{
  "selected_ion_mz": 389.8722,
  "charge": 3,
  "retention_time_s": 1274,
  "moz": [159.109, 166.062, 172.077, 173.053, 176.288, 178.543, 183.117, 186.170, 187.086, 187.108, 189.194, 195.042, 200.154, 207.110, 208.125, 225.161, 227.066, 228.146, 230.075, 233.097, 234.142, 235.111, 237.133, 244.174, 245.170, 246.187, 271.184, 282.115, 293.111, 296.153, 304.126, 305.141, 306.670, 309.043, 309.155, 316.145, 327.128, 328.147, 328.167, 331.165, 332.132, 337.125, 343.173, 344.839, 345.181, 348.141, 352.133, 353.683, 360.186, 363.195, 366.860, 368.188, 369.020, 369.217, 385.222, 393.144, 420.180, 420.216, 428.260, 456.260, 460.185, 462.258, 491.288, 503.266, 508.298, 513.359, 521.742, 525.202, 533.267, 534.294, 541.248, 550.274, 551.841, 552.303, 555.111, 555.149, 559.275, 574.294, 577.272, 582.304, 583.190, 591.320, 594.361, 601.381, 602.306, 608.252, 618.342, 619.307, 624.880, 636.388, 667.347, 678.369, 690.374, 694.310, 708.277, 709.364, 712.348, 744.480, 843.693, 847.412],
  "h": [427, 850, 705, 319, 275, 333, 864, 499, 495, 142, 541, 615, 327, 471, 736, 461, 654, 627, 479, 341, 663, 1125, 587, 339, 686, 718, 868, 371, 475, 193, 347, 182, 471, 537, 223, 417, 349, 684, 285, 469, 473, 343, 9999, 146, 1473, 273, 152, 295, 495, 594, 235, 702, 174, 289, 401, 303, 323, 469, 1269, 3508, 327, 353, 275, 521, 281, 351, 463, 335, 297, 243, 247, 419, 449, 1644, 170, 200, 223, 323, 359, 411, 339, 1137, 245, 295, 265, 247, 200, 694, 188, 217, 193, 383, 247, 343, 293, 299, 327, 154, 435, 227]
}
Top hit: RADLYSVESK
Probability correct: 80%
Measured neutral mass: 1166.595 Da
Peak annotations: 234.142 y2 +SK, 462.258 y4 +VE, 712.348 y6 +YS, 228.146 b2 +RA, 343.173 b3 +D, 456.260 b4 +L, 353.683 b6^2+ +YS, 345.181 y3-H2O, 200.154 a2, 428.260 a4

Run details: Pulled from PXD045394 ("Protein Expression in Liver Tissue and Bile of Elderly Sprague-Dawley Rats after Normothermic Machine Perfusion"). organism=Rattus norvegicus. Recorded for this sample: strain: Sprague-Dawley; material: liver tissue. Peptides were produced with trypsin as the protease. Measurements were performed with impact II as the instrument.